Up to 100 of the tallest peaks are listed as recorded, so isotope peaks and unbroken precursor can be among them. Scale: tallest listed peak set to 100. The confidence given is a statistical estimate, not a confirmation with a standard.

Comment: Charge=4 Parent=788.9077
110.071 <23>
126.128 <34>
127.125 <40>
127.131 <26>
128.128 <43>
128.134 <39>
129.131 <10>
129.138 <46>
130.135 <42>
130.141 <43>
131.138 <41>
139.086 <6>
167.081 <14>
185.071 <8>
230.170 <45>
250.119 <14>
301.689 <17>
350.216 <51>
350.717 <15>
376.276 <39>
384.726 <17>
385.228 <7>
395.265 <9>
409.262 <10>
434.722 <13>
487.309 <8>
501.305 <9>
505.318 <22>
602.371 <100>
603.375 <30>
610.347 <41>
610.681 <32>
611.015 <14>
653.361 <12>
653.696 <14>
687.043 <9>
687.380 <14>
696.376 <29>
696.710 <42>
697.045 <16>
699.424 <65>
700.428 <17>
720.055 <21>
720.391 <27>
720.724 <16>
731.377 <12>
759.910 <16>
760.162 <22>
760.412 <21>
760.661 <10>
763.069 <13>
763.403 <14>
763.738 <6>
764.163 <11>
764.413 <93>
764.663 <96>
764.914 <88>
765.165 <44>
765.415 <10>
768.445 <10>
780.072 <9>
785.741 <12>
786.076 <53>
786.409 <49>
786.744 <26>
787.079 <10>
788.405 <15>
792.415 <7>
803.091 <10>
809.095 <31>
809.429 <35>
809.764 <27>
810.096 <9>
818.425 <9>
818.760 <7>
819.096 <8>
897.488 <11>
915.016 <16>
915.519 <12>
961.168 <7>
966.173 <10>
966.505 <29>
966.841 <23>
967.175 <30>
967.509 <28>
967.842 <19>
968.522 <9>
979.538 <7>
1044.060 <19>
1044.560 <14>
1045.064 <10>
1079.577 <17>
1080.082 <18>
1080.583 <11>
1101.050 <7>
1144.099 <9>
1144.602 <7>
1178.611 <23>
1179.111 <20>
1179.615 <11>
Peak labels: 126.128: tag reporter | 127.125: tag reporter | 127.131: tag reporter | 128.128: tag reporter | 128.134: tag reporter | 129.131: tag reporter | 129.138: tag reporter | 130.135: tag reporter | 130.141: tag reporter | 131.138: tag reporter | 230.170: whole tag | 301.689: y3(2+) | 350.216: y4(2+) | 350.717: y4(2+) 13C | 376.276: y1 | 384.726: y5-H3PO4(2+) | 385.228: y5-H3PO4(2+) 13C | 409.262: b3(2+) | 487.309: y2-H2O | 501.305: b5(2+) | 505.318: y2 | 602.371: y3 | 603.375: y3 13C | 610.347: b10(3+) | 610.681: b10(3+) 13C | 611.015: b10(3+) 13C2 | 653.361: b11(3+) | 653.696: b11(3+) 13C | 696.376: b12(3+) | 696.710: b12(3+) 13C | 697.045: b12(3+) 13C2 | 699.424: y4 | 700.428: y4 13C | 720.055: b13(3+) | 720.391: b13(3+) 13C | 720.724: b13(3+) 13C2 | 731.377: internal K(+229.16)EED | 763.069: b14(3+) | 763.403: b14(3+) 13C | 763.738: b14(3+) 13C2 | 764.413: p-H3PO4(4+) | 764.663: p-H3PO4(4+) 13C | 764.914: p-H3PO4(4+) 13C2 | 765.165: p-H3PO4(4+) 13C3 | 768.445: y5-H3PO4 | 897.488: y6-H3PO4 | 915.016: b10(2+) | 915.519: b10(2+) 13C | 979.538: b11(2+) | 1044.060: b12(2+) | 1044.560: b12(2+) 13C | 1045.064: b12(2+) 13C2 | 1079.577: b13(2+) | 1080.082: b13(2+) 13C | 1080.583: b13(2+) 13C2 | 1144.099: b14(2+) | 1144.602: b14(2+) 13C | 1178.611: b15-H3PO4(2+) | 1179.111: b15-H3PO4(2+) 13C | 1179.615: b15-H3PO4(2+) 13C2
What it could be: {"(+229.16)-EK(+229.16)TPSPK(+229.16)EEDEEAES(+79.97)PPEK(+229.16)": 0.99}
Formula: C122[13C]16H223N26[15N]4O50P
Calculated monoisotopic mass: 3151.5985 Da
Explained intensity: 71%
Order taken from the database: E1-T3, P4-S5, P6-D10

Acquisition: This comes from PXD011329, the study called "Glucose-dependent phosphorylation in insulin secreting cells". Material from Rattus norvegicus was analysed. RIPA lysis, TCEP reduction, iodoacetamide alkylation, methanol/chloroform precipitation, trypsin/LysC digestion, TMT10plex labelling and pooling, TiO2 phosphopeptide enrichment; nano RP-LC MS/MS on an LTQ Orbitrap Elite with C18 PepMap columns. The sample: strain: INS-1E; material: cell lysate; medium: Krebs-Ringer bicarbonate HEPES buffer; extract: TiO2 phosphopeptide-enriched; multiplexed conditions: high glucose 16.7 mM and low glucose 2.5 mM at 5, 30 and 60 min. Peptides were produced with trypsin as the protease. The instrument in this experiment was LTQ Orbitrap Elite.